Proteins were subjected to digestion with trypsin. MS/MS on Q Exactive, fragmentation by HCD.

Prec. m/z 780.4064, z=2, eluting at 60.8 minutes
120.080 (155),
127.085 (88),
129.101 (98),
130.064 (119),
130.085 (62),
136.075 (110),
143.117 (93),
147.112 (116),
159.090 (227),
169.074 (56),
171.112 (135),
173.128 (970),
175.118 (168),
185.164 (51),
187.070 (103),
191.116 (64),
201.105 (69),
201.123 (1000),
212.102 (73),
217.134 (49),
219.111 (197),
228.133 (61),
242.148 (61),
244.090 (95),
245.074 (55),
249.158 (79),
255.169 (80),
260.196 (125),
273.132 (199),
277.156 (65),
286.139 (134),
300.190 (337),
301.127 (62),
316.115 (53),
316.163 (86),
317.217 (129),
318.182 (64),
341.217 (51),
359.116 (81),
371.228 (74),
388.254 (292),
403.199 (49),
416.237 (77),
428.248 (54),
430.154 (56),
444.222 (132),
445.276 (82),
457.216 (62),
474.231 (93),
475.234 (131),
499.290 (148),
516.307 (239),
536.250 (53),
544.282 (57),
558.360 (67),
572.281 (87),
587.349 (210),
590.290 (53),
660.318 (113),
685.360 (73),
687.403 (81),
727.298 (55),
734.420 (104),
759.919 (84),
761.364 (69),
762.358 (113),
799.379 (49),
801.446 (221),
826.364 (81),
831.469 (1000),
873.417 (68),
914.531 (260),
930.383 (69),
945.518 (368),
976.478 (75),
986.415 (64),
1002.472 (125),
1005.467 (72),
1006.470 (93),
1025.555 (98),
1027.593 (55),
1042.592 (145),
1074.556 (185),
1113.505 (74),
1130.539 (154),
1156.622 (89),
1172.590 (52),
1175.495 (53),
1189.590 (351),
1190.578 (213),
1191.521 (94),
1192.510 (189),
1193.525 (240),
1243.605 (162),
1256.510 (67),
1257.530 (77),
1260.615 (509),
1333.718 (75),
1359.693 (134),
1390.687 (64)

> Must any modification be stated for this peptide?
None to report.

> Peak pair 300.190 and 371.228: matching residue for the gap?
Difference 71.038, in line with alanine (A) (residue mass 71.037).

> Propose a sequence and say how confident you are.
SLVADENPFAQGALK (confidence 99%)

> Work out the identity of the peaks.
immonium F 120.080
y1-H2O 129.101
y1-NH3 130.085
internal VA-CO 143.117
y1 147.112
internal VA 171.112
a2 173.128
internal AD 187.070
internal FA-CO 191.116
b2 201.123
internal NP 212.102
internal FA 219.111
internal GAL 242.148
internal EN 244.090
internal DE 245.074
y2 260.196
internal VAD 286.139
b3 300.190
internal ADE 316.115
internal PFA 316.163
internal DEN 359.116
b4 371.228
y4 388.254
y8++ 416.237
internal ADEN 430.154
internal PFAQ 444.222
y5-NH3 499.290
y5 516.307
internal PFAQGA 572.281
y6 587.349
y7 734.420
y8 831.469
y9 945.518
y10 1074.556
y11 1189.590
y12-NH3 1243.605
y12 1260.615
y13 1359.693

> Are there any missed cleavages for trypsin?
No missed sites.